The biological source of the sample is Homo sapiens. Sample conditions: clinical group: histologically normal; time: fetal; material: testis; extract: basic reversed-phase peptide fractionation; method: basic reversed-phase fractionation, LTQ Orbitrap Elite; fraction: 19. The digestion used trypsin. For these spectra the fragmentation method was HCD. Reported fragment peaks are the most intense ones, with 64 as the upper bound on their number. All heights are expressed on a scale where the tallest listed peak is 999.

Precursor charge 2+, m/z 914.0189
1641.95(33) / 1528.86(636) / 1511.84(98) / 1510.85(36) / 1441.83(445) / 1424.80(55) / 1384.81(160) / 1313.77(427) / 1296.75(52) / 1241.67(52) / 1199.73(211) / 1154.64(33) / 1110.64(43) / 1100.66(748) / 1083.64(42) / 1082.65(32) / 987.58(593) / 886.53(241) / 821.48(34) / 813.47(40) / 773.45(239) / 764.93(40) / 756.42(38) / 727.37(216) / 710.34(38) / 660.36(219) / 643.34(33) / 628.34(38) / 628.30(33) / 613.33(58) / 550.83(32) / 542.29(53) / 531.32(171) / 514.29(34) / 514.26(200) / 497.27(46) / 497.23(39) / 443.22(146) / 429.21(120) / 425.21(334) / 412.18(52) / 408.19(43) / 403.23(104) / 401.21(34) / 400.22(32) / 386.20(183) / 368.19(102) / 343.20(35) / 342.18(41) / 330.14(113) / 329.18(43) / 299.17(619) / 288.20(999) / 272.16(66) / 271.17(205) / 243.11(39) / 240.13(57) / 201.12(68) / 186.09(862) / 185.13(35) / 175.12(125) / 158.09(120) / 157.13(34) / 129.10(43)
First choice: (carb)-AALSGANVLTLIEKDIR, 99%
Modifications: carbamylation on the N-terminus; Theoretical neutral mass: 1826.0262 Da; Error: -1.6 ppm; Matched intensity: 92%; From protein: Prolow-density lipoprotein receptor-related protein 1 (LRP1, Q07954); Location: 2361-2377; Organism: Homo sapiens; Precursor neutral mass: 1826.023 Da
What each peak is: AL-CO internal 157.13, a2 158.09, y1 175.12, AL internal 185.13, b2 186.09, LS internal 201.12, GAN internal 243.11, a3 271.17, ALS internal 272.16, y2 288.20, b3 299.17, ALSG internal 329.18, SGAN internal 330.14, GANV internal 342.18, b4-H2O 368.19, b4 386.20, y3 403.23, b5-H2O 425.21, b5 443.22, b6 514.26, y4-NH3 514.29, y4 531.32, y9^2 550.83, b7 628.30, y5-NH3 643.34, y5 660.36, b8-NH3 710.34, b8 727.37, y6-NH3 756.42, y14^2 764.93, y6 773.45, y15^2 821.48, y7 886.53, y8 987.58, y9-H2O 1082.65, y9-NH3 1083.64, y9 1100.66, y10 1199.73, y11-NH3 1296.75, y11 1313.77, y12 1384.81, b14 1424.80, y13 1441.83, y14-H2O 1510.85, y14-NH3 1511.84, y14 1528.86, y15 1641.95